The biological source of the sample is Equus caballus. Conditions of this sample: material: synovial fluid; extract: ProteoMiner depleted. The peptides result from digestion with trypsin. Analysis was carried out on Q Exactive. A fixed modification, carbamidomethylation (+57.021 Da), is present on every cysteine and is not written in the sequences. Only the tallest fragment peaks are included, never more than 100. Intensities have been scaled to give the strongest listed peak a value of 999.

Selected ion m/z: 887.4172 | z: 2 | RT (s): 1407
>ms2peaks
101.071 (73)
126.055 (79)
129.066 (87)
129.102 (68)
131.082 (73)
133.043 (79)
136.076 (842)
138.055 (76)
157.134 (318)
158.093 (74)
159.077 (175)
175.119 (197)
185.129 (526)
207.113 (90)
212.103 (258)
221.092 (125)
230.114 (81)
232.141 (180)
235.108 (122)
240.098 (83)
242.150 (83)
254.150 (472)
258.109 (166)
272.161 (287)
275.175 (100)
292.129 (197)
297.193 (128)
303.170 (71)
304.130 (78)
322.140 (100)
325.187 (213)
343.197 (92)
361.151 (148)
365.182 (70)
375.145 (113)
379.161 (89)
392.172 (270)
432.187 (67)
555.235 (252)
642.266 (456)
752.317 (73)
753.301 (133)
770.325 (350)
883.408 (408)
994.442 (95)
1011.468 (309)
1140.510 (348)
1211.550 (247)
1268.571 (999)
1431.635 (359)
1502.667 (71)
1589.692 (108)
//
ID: LASAYGAEQLQSYCGR
Est. probability: 99%
Could also be: none in contention
Mods: only the fixed ones
Calculated mass: 1772.8152 Da
Mass error: +2.6 ppm
Share of listed intensity explained: 94%
Cleavages seen: 14 of 15
From protein: Galectin-3-binding protein (LGALS3BP, A0A3Q2I8H8)
Fragment matches: {"y11": 1268.571, "Imm-Y": 136.076, "b2": 185.129, "b3-H2O": 254.150, "y5": 642.266, "y7": 883.408, "y12": 1431.635, "y6": 770.325, "y9": 1140.510, "a2": 157.134, "y8": 1011.468, "b3": 272.161, "y3": 392.172, "int(ASA-H2O)": 212.103, "y4": 555.235, "y10": 1211.550, "b4-H2O": 325.187, "int(AYG)": 292.129, "y1": 175.119, "y2": 232.141, "int(AS)": 159.077, "int(EQ)": 258.109, "int(QSY-H2O)": 361.151, "y6-NH3": 753.301, "int(YG)": 221.092, "int(AY)": 235.108, "y3-NH3": 375.145, "y14": 1589.692, "int(SAY)": 322.140, "y8-NH3": 994.442, "b4": 343.197, "int(AY-CO)": 207.113, "int(QSY)": 379.161, "int(GA)": 129.066, "int(QL)": 242.150, "int(EQ-H2O)": 240.098, "int(ASA)": 230.114, "Imm-C(cam)": 133.043, "int(SAY-H2O)": 304.130, "y1-NH3": 158.093, "Imm-Q": 101.071, "y6-H2O": 752.317, "int(AS-CO)": 131.082, "y13": 1502.667}